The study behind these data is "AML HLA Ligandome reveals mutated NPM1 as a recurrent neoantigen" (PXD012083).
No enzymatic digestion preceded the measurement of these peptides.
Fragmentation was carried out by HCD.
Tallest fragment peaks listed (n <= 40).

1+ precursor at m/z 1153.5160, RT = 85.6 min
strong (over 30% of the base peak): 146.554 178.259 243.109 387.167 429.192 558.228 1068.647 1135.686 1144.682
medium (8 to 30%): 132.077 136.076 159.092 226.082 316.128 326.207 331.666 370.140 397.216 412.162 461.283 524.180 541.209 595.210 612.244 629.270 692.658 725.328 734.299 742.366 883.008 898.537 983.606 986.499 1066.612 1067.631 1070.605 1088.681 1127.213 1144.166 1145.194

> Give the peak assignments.
136.076 Imm-Y, 159.092 Imm-W, 243.109 b2+, 387.167 int. WEA, 429.192 b3+, 541.209 b4-NH3+, 558.228 b4+, 612.244 b5-NH3+, 629.270 b5+, 725.328 y6+, 742.366 b6+

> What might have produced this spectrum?
  NQWEALTEY | high

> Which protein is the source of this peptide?
Transformation/transcription domain-associated protein (TRRAP, Q9Y4A5), residues 2832 to 2840.